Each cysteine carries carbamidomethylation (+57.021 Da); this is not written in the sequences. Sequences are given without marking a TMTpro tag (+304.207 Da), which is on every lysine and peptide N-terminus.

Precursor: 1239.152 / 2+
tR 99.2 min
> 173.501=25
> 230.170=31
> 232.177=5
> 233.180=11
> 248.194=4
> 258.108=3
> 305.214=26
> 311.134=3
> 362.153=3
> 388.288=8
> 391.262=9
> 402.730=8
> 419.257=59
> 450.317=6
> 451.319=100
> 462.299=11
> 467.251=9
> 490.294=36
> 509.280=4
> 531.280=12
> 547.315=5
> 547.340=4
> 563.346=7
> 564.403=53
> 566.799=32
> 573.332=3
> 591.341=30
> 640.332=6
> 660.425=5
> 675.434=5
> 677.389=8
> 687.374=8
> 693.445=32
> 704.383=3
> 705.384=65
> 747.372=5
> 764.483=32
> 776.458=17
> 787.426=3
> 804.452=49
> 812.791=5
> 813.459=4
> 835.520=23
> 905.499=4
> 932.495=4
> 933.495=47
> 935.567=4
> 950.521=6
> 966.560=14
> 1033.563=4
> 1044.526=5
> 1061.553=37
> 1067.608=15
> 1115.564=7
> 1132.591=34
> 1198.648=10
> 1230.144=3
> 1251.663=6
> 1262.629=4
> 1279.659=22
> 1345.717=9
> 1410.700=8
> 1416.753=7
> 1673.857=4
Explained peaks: 451.32 (y1) | 564.40 (y2) | 693.45 (y3) | 764.48 (y4) | 835.52 (y5) | 966.56 (y6) | 1067.61 (y7) | 1198.65 (y8) | 1345.72 (y9) | 1416.75 (y10) | 1673.86 (y12) | 419.26 (b1) | 490.29 (b2) | 591.34 (b3) | 705.38 (b4) | 804.45 (b5) | 933.50 (b6) | 1061.55 (b7) | 1132.59 (b8) | 1279.66 (b9) | 1410.70 (b10) | 675.43 (y3-H2O) | 573.33 (b3-H2O) | 687.37 (b4-H2O) | 787.43 (b5-NH3) | 1044.53 (b7-NH3) | 1115.56 (b8-NH3) | 1262.63 (b9-NH3) | 391.26 (a1) | 462.30 (a2) | 563.35 (a3) | 677.39 (a4) | 776.46 (a5) | 905.50 (a6) | 1033.56 (a7) | 1251.66 (a9) | 1230.14 (prec-H2O++) | 258.11 (internal EQ) | 305.21 (whole tag)
Proposed peptides:
#1 NATNVEQAFMTMAAEIK 0.99
PTMs: only the fixed ones
Chemical formula: C95[13C]14H179N23[15N]4O33S2
Monoisotopic mass: 2476.2951 Da
Matched intensity: 79%
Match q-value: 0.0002

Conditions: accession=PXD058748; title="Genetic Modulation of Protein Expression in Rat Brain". The sample comes from Rattus norvegicus. Experimental condition: material: whole brain. Protease: trypsin. Run on Orbitrap Fusion, fragmented with HCD.